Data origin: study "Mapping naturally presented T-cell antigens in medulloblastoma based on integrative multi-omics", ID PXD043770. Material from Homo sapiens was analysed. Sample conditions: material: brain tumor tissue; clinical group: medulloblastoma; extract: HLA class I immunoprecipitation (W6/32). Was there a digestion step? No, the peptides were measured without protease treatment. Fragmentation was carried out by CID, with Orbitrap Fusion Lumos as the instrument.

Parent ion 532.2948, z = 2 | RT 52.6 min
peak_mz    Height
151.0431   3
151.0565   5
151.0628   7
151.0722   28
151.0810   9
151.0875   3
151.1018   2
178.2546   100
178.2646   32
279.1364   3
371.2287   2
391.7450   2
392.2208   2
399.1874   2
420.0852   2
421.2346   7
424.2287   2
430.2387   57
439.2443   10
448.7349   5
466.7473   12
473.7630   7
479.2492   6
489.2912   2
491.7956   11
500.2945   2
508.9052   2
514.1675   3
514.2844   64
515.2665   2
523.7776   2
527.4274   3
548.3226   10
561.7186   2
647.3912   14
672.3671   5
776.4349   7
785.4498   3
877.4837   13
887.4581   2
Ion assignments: 279.1364 (y2 +M(ox)I); 392.2208 (y3 +L); 548.3226 (y4 +R); 647.3912 (y5 +V); 776.4349 (y6 +E); 877.4837 (y7 +T); 439.2443 (y7^2); 672.3671 (b6); 785.4498 (b7 +L); 466.7473 (b8^2 +M(ox)); 430.2387 (y7-H2O^2); 399.1874 (b4-H2O); 500.2945 (parent-CH4SO^2); 523.7776 (parent-NH3^2)
Peptide call: VSTEVRLM(ox)I
Confidence: firm
Modifications: oxidation on M8 | Molecular formula: C45H82N12O15S | Error: +0.7 ppm | Intensity explained: 31% | Protein match: Microtubule-associated protein 1B (MAP1B, P46821) | Protein's organism: Homo sapiens | Observed mass: 1062.575 Da | Residues the ladder does not order: V1-S2